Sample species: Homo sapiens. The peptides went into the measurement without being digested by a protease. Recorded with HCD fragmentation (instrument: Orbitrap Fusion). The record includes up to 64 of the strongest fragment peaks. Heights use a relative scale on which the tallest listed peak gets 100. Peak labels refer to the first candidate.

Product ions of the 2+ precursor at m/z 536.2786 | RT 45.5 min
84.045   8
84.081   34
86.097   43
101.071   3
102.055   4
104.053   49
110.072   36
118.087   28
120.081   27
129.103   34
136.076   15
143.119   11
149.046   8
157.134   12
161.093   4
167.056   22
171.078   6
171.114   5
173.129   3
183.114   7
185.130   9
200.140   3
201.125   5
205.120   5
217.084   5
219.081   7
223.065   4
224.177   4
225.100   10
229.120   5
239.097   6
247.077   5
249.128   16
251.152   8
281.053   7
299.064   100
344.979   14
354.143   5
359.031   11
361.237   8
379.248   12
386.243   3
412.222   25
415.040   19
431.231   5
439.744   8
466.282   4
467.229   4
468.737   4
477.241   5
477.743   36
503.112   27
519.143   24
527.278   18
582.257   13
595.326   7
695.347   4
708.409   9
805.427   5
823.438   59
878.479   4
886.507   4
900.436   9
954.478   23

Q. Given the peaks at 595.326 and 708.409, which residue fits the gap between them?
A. The spacing of 113.083 matches leucine or isoleucine (L/I), whose residue mass is 113.084.

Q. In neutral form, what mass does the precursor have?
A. Mass (neutral) 1070.543 Da, computed as (m/z − 1.00728) × 2.

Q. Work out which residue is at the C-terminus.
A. V = valine.

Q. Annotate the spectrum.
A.
immonium E-H2O 84.045
immonium K-NH3 84.081
immonium L/I 86.097
immonium E 102.055
immonium M 104.053
immonium H 110.072
y1 118.087
internal LD-CO 201.125
internal SE 217.084
internal DM-CO 219.081
b2-H2O 224.177
internal HS 225.100
internal LD 229.120
internal DM 247.077
y2 249.128
internal LH 251.152
internal HSE 354.143
b3-H2O 361.237
b3 379.248
b7++ 412.222
b4 466.282
internal LHSE 467.229
b8-H2O++ 468.737
y4 477.241
b8++ 477.743
precursor-H2O++ 527.278
b5 595.326
b6 708.409
b7-H2O 805.427
b7 823.438
b8 954.478

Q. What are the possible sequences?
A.
  KLHSELDMV (prob. 99%)